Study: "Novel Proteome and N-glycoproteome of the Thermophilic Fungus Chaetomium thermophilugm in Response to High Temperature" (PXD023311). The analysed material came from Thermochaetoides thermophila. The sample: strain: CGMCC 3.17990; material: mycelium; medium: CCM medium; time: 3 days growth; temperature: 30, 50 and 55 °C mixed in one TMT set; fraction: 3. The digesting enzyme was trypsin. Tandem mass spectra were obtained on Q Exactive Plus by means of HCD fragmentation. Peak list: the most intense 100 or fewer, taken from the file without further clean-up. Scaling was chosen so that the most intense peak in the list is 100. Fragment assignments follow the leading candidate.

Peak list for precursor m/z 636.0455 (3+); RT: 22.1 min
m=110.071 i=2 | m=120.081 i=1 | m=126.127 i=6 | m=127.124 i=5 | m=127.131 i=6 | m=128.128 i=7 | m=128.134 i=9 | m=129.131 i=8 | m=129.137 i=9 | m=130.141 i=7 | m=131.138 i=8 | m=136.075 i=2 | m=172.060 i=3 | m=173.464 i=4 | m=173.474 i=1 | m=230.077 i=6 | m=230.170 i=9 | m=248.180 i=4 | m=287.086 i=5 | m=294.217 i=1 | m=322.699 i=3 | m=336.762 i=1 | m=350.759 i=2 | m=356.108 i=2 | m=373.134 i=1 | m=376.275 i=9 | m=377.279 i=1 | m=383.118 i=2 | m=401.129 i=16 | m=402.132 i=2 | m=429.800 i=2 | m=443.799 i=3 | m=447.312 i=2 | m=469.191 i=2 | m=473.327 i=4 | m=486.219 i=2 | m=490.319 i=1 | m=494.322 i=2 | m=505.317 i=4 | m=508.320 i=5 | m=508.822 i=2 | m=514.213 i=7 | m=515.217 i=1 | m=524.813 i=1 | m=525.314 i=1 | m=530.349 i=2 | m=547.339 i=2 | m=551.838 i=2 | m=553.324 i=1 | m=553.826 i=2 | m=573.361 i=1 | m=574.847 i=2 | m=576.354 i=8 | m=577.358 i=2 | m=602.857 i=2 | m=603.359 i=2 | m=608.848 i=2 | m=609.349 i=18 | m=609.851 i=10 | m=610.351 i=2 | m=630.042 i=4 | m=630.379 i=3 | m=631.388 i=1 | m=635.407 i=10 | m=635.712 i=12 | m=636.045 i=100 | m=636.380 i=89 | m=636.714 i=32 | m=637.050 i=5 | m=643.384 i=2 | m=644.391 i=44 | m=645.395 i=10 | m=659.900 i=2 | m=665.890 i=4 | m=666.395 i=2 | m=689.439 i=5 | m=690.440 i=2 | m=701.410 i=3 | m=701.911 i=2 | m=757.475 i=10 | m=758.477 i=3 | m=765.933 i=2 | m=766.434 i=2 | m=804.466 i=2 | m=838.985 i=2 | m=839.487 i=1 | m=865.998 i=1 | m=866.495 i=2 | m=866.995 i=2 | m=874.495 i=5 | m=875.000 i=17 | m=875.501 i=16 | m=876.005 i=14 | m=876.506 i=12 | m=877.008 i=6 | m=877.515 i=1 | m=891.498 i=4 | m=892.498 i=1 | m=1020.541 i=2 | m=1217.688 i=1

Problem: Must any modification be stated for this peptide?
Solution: Affirmative: a TMT 6/10/11-plex tag on the N-terminus, a TMT 6/10/11-plex tag on K1 and a TMT 6/10/11-plex tag on K10.

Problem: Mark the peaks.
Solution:
mz,ion
126.127,tag reporter
127.124,tag reporter
127.131,tag reporter
128.128,tag reporter
128.134,tag reporter
129.131,tag reporter
129.137,tag reporter
130.141,tag reporter
131.138,tag reporter
230.170,intact tag
294.217,b1++
350.759,b2++
376.275,y1
377.279,y1 iso1
443.799,b3++
505.317,y2
508.320,b4++
508.822,b4++ iso1
551.838,b5++
576.354,y3
577.358,y3 iso1
609.349,b6++
609.851,b6++ iso1
610.351,b6++ iso2
630.042,precursor-H2O+++
630.379,precursor-H2O+++ iso1
636.045,precursor+++
636.380,precursor+++ iso1
636.714,precursor+++ iso2
637.050,precursor+++ iso3
665.890,b7++
666.395,b7++ iso1
689.439,y4
690.440,y4 iso1
701.410,b8++
701.911,b8++ iso1
765.933,b9++
766.434,b9++ iso1
804.466,y5
891.498,y6
892.498,y6 iso1
1020.541,y7
1217.688,b6

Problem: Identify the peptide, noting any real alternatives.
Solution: (tmt)-K(tmt)LWESDIAEK(tmt)
Assignment confidence: almost certain

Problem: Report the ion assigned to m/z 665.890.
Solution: m/z 665.890 corresponds to b7++, i.e. the first 7 residues (KLWESDI), charge 2+.

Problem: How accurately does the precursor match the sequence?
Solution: The calculated m/z equals 636.0466; accordingly, the error equals -1.7 ppm.

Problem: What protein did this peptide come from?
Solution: HECT-type E3 ubiquitin transferase (CTHT_0005350, G0RY44, Chaetomium thermophilum), residues 1433 to 1442.

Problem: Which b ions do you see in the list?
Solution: b1, b2, b3, b4, b5, b6, b7, b8 and b9.